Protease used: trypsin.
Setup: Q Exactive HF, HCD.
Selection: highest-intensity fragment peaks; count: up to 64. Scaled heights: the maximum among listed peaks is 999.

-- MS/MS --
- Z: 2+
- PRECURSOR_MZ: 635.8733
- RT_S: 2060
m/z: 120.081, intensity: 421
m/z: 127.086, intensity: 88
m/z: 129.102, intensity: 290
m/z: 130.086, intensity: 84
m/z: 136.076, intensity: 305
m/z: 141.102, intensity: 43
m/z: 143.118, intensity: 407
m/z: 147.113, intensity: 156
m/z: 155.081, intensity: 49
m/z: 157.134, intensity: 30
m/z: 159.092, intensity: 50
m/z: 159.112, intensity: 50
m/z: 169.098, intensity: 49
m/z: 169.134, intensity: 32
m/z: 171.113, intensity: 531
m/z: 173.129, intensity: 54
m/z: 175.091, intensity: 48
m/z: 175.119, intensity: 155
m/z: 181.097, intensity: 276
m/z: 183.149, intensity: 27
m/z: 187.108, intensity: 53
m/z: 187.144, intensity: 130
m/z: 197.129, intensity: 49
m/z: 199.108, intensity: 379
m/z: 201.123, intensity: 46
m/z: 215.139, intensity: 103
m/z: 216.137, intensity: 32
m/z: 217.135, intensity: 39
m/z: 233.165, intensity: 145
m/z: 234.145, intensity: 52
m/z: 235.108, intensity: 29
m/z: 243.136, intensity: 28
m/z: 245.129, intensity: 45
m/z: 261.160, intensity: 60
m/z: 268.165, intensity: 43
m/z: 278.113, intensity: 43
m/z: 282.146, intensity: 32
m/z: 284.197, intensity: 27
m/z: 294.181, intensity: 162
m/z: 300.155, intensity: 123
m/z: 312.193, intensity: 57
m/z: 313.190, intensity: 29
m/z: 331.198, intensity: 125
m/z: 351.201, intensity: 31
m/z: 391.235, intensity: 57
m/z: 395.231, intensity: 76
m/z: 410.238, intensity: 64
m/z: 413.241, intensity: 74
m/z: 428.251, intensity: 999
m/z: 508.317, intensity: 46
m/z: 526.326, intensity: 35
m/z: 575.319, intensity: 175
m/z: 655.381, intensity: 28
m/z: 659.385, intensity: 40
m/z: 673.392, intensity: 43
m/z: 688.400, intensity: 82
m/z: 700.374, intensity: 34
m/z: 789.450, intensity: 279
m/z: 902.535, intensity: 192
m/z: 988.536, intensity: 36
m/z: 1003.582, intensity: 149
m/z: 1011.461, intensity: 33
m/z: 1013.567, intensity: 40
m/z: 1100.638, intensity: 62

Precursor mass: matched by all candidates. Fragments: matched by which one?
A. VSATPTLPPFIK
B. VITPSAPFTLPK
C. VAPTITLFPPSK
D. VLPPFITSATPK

Answer: C, VAPTITLFPPSK. The b and y ion matches total 2 for A, 1 for B, 13 for C and 1 for D.

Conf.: 99%
Fragment matches: 120.08 immonium F; 129.10 y1-H2O; 130.09 y1-NH3; 141.10 internal AP-CO; 143.12 a2; 147.11 y1; 169.10 internal AP; 171.11 b2; 181.10 internal PT-H2O; 187.14 internal TI-CO; 197.13 internal TI-H2O; 199.11 internal PT; 215.14 internal TI; 216.14 y2-H2O; 217.14 internal FP-CO; 233.17 internal LF-CO; 234.15 y2; 245.13 internal FP; 261.16 internal LF; 268.17 b3; 282.15 internal PPS; 294.18 internal PTI-H2O; 312.19 internal PTI; 313.19 y3-H2O; 331.20 y3; 351.20 b4-H2O; 395.23 y7^2; 410.24 y4-H2O; 413.24 internal PTIT; 428.25 y4; 526.33 internal PTITL; 575.32 y5; 673.39 internal PTITLF; 688.40 y6; 789.45 y7; 902.54 y8; 1003.58 y9; 1100.64 y10